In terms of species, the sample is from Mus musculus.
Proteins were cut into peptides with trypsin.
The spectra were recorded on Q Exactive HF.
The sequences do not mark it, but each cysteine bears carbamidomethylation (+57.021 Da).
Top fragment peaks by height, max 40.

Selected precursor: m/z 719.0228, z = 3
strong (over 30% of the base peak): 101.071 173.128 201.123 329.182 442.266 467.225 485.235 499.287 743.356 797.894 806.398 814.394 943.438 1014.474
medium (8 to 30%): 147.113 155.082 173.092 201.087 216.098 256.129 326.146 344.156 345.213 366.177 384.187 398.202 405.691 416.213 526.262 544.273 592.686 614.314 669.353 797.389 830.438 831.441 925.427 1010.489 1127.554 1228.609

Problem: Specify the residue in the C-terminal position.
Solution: Lysine (K).

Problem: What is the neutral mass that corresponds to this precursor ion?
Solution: Result 2154.047 Da; calc: (m/z − 1.00728) × 3.

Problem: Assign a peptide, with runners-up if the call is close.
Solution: SLQSQPGTQTLAEAEDGPPTK, probability 99%

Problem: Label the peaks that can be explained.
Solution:
101.071 imm(Q)
147.113 y1+
155.082 int(PG)
173.092 int(AE-CO)
173.128 a2+
201.087 int(AE)
201.123 b2+
216.098 int(QS)
256.129 int(PGT)
326.146 int(QSQ-H2O)
329.182 b3+
344.156 int(QSQ)
345.213 y3+
384.187 int(QPGT)
398.202 b4-H2O+
416.213 b4+
442.266 y4+
485.235 int(PGTQT)
499.287 y5+
526.262 b5-H2O+
544.273 b5+
614.314 y6+
743.356 y7+
797.389 y16-H2O++
797.894 y16-H2O++ 13C
806.398 y16++
814.394 y8+
925.427 y9-H2O+
943.438 y9+
1010.489 b10-H2O+
1014.474 y10+
1127.554 y11+
1228.609 y12+

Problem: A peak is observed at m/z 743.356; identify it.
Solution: The ion y7+ accounts for m/z 743.356: the last 7 residues (EDGPPTK), charge 1+.

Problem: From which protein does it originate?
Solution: Target of EGR1 protein 1 (Toe1, Q9D2E2), residues 349 to 369.

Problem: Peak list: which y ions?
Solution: y1, y3, y4, y5, y6, y7, y8, y9, y10, y11, y12 and y16.

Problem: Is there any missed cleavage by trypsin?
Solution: It has none.